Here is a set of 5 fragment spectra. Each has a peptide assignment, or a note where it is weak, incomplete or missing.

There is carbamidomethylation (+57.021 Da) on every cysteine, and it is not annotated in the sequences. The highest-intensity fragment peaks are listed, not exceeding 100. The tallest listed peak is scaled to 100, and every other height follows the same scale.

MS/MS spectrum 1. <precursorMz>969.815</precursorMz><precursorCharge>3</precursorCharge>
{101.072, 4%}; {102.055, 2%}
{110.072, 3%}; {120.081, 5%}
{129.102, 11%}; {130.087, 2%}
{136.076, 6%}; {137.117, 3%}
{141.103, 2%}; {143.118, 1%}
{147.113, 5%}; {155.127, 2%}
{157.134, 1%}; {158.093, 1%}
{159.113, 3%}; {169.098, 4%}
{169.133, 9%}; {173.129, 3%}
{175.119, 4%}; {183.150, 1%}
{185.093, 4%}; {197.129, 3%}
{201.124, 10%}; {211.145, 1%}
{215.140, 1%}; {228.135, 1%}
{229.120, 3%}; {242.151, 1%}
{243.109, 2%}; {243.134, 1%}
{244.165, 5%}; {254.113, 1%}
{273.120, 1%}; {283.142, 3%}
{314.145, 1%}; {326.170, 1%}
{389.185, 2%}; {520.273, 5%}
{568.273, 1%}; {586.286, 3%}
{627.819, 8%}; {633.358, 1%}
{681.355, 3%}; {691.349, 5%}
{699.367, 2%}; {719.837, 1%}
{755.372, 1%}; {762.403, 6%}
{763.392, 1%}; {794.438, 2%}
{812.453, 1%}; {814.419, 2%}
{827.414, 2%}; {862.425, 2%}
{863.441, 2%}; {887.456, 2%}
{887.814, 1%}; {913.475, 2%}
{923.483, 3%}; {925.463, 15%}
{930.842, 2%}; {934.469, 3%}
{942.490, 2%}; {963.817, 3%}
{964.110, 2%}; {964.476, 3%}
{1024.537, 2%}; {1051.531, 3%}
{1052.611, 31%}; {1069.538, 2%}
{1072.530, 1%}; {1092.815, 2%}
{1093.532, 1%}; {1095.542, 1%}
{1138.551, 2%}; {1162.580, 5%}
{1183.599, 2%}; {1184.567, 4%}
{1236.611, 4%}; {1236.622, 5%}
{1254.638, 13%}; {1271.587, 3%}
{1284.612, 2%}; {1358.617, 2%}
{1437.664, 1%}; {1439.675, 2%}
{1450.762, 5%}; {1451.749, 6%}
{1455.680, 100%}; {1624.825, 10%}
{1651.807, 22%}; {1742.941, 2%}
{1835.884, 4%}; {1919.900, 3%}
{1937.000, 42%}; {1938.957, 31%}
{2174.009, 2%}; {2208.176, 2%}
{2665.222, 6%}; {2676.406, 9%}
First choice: EDGKGVLLEQNAPVPSSCVYELGNTTK with an M+2 precursor
Chance of being right: 0.99
Theoretical neutral mass: 2904.4175 Da; Bonds covered: 15 of 26; Protein match: Marker of proliferation Ki-67 (MKI67, A0A8V0XI12); Taxon: Gallus gallus; Order not shown by the fragments: E1-V6, E9-N11, P13-V14, G23-T26
Explained peaks: 147.113 y1 +K; 520.273 y5; 633.358 y6 +L; 762.403 y7 +E; 925.463 y8 +Y; 1024.537 y9 +V; 1184.567 y10 +C; 1271.587 y11 +S; 1358.617 y12 +S; 1455.680 y13 +P; 1651.807 y15 +PV; 586.286 b6; 699.367 b7 +L; 812.453 b8 +L; 1183.599 b11 +EQN; 1254.638 b12 +A; 627.819 b12^2+; 1450.762 b14 +PV; 1072.530 b20^2+; 129.102 y1-18; 130.087 y1-17; 1437.664 y13-18; 719.837 y13-17^2+; 568.273 b6-18; 681.355 b7-18; 794.438 b8-18; 923.483 b9-18; 1051.531 b10-18; 1236.622 b12-18; 102.055 a1; 141.103 AP-28 internal; 169.098 AP internal; 169.133 PV-28 internal; 185.093 PS internal; 197.129 PV internal; 215.140 LE-28 internal; 243.109 QN internal; 243.134 LE internal; 273.120 GNT internal; 283.142 NAP internal; 314.145 QNA internal; 101.072 Imm-Q; 136.076 Imm-Y

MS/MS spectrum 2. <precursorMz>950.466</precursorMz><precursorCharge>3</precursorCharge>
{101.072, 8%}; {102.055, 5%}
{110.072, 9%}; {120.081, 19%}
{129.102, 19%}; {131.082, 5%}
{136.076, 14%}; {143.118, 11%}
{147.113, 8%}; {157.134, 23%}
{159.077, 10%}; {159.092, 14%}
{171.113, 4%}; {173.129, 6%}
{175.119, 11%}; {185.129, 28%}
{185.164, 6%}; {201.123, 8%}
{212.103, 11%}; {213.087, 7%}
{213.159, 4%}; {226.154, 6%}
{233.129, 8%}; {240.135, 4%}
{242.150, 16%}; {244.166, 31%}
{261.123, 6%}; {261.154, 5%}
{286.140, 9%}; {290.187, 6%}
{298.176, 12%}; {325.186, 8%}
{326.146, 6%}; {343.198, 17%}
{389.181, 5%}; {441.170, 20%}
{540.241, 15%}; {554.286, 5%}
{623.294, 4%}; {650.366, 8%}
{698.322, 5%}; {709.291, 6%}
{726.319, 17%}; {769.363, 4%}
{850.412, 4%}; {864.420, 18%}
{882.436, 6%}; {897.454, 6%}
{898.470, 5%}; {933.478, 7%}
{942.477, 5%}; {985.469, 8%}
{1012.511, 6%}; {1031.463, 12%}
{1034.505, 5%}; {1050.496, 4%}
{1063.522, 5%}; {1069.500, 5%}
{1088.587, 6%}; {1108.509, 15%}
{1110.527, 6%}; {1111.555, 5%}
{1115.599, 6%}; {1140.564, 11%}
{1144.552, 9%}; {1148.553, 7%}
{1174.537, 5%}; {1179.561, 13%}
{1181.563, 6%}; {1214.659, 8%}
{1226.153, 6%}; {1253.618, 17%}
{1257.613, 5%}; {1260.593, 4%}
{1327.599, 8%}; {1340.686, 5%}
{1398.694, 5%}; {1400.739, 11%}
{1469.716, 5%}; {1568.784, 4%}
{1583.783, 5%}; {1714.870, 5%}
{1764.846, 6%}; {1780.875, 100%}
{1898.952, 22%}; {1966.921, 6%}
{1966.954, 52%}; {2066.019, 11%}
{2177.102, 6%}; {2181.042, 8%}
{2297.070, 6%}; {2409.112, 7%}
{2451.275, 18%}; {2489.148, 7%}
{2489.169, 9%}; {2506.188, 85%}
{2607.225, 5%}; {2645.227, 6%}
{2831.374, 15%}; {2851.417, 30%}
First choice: ALGTPNNDVWPDVESLQDYKNTFPK with an M+1 precursor
Chance of being right: 0.99
Theoretical neutral mass: 2847.3715 Da; Bonds covered: 16 of 24; Protein match: Cyclin-dependent kinase 1 (CDK1, P13863); Taxon: Gallus gallus; Order not shown by the fragments: A1-L2, P11-D12, S15-L16, D18-F23
Explained peaks: 147.113 y1 +K; 244.166 y2 +P; 1012.511 y8; 1140.564 y9 +Q; 1340.686 y11 +SL; 1469.716 y12 +E; 1568.784 y13 +V; 1780.875 y15 +PD; 1966.954 y16 +W; 2066.019 y17 +V; 2181.042 y18 +D; 2409.112 y20 +NN; 2506.188 y21 +P; 2607.225 y22 +T; 185.129 b2 +AL; 242.150 b3 +G; 343.198 b4 +T; 554.286 b6 +PN; 882.436 b9 +NDV; 129.102 y1-18; 226.154 y2-18; 2489.169 y21-17; 325.186 b4-18; 864.420 b9-18; 1050.496 b10-18; 157.134 a2; 131.082 GT-28 internal; 143.118 LG-28 internal; 159.077 GT internal; 171.113 LG internal; 173.129 SL-28 internal; 201.123 SL internal; 212.103 PN internal; 213.087 PD internal; 326.146 PNN internal; 441.170 PNND internal; 540.241 PNNDV internal; 726.319 PNNDVW internal; 101.072 Imm-Q; 102.055 Imm-E; 120.081 Imm-F; 136.076 Imm-Y; 159.092 Imm-W

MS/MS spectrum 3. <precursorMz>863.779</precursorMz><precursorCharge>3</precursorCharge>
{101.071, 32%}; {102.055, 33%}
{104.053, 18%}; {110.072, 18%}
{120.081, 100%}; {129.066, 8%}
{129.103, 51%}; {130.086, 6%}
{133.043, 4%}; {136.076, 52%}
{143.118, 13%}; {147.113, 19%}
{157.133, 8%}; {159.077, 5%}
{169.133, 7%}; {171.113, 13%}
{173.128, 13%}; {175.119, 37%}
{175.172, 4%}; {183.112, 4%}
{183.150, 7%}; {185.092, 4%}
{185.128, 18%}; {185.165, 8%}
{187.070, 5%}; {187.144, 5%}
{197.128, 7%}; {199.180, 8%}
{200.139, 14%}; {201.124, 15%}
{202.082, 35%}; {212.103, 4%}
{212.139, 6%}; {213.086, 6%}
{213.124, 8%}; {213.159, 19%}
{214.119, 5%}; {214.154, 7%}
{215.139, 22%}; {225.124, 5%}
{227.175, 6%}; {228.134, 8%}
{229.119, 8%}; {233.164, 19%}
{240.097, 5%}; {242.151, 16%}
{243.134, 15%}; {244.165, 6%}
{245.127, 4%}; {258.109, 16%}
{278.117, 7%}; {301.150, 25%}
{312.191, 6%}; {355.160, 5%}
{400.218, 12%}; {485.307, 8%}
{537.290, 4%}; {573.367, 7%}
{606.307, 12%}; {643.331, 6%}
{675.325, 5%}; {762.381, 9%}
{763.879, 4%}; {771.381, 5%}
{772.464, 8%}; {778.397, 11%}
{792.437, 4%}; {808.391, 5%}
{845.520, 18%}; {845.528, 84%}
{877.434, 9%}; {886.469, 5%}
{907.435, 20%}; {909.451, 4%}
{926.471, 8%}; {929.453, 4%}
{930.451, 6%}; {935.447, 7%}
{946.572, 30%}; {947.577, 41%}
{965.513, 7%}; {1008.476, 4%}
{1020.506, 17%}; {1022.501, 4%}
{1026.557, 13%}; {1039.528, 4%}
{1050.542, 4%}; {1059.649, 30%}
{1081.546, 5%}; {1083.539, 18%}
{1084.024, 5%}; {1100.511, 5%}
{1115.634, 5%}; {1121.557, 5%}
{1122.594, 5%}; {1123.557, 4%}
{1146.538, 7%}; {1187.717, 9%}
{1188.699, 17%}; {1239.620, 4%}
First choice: SNVVIEEEELELAILETAGSDSLK with an M+1 precursor
Chance of being right: 0.90
Theoretical neutral mass: 2587.3116 Da; Bonds covered: 8 of 23; Protein match: ATPase family, AAA domain containing 5 (ATAD5, A0A8V1ADY7); Taxon: Gallus gallus; Order not shown by the fragments: S1-N2, I5-E7, E8-L15, T17-A18, G19-L23
Explained peaks: 147.113 y1 +K; 606.307 y6; 778.397 y8 +TA; 907.435 y9 +E; 202.082 b2 +SN; 301.150 b3 +V; 400.218 b4 +V; 771.381 b7 +IEE; 129.103 y1-18; 130.086 y1-17; 102.055 Imm-E

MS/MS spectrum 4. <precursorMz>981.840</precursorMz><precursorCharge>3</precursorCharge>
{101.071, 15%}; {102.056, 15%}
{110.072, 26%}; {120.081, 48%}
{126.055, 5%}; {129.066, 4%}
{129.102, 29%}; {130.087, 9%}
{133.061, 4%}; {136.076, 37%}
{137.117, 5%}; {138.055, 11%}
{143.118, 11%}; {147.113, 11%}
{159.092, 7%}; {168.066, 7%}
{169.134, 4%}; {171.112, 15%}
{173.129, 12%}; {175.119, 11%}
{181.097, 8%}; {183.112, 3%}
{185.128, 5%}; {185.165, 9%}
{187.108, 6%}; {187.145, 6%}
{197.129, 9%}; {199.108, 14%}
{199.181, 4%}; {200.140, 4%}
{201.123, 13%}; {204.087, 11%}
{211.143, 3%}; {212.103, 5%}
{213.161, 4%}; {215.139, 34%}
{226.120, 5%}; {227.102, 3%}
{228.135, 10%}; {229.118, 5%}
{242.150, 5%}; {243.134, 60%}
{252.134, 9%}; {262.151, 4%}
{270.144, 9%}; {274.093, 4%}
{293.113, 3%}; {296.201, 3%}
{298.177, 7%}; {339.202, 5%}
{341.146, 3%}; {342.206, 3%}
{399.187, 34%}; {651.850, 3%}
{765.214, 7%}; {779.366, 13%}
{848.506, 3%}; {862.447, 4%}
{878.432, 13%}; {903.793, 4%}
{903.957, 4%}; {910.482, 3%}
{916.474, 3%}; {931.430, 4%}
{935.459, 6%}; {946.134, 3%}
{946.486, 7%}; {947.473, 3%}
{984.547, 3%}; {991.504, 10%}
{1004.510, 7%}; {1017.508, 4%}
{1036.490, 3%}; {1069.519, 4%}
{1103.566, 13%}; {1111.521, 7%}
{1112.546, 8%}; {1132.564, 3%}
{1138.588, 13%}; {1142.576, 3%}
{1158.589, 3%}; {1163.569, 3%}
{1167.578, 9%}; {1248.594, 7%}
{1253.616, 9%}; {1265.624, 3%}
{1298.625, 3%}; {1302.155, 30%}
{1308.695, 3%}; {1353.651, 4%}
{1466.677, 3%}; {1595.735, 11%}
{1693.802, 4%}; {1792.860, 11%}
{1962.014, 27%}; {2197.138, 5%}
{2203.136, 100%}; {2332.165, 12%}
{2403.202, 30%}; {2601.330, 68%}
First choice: ELVPTAEPVTIVVGAFAHGSVNVDYTEK with an M+1 precursor
Chance of being right: 0.35
Explained peaks: 147.113 y1 +K; 1111.521 y10; 1248.594 y11 +H; 1466.677 y13 +FA; 1693.802 y16 +VGA; 1792.860 y17 +V; 2203.136 y21; 2332.165 y22 +E; 2403.202 y23 +A; 2601.330 y25 +PT; 243.134 b2 +EL; 342.206 b3 +V; 129.102 y1-18; 130.087 y1-17; 1036.490 y9-18; 102.056 a1; 215.139 a2; 101.071 GA-28 internal; 129.066 GA internal; 169.134 VP-28 internal; 171.112 PT-28 internal; 173.129 VT-28 internal; 181.097 PT-18 internal; 183.112 VT-18 internal; 185.165 LV-28 internal; 187.108 SV internal; 197.129 VP internal; 199.108 PT internal; 201.123 VT internal; 213.161 LV internal; 227.102 EP internal; 228.135 VGA internal; 252.134 PTA-18 internal; 270.144 PTA internal; 298.177 VPT internal; 399.187 PTAE internal; 110.072 Imm-H; 120.081 Imm-F; 136.076 Imm-Y

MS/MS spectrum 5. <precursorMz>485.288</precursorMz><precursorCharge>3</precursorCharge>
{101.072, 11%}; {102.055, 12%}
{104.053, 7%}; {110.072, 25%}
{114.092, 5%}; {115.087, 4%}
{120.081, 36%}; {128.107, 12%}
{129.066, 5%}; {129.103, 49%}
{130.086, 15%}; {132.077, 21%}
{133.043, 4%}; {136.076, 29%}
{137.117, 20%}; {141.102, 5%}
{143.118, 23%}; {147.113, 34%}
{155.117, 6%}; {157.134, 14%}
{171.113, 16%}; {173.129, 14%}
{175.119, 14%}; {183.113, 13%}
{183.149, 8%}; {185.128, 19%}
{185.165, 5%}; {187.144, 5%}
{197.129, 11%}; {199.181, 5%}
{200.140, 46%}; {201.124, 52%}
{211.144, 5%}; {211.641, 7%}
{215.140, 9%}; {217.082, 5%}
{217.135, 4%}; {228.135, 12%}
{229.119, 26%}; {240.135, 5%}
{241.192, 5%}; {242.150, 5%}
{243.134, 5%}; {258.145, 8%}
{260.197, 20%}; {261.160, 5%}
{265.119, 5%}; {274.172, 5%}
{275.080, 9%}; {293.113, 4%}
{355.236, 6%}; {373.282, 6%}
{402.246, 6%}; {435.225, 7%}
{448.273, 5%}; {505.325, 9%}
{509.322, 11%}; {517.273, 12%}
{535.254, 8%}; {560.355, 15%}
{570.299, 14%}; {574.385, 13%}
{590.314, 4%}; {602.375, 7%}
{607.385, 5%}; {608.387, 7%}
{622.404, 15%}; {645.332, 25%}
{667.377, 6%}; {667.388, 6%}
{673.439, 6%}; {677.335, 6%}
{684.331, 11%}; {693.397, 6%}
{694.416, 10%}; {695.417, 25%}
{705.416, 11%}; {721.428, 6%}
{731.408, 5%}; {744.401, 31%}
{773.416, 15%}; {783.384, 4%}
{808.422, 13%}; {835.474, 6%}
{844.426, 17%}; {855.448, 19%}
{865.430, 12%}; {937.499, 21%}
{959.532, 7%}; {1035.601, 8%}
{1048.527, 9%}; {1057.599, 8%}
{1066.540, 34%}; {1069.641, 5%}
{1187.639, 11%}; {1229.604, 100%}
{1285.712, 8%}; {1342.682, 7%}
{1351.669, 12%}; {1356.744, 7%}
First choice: TGK(+8)PLPFGSLGVHK(+8)
Chance of being right: 0.30
Explained peaks: 448.273 y4; 705.416 y7 +GSL; 505.325 b5; 602.375 b6 +P; 137.117 y1-18; 110.072 Imm-H; 120.081 Imm-F

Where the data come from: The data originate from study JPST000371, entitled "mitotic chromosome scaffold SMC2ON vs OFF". Species: Gallus gallus. Proteins were digested with trypsin. The spectra were recorded on LTQ Orbitrap Velos.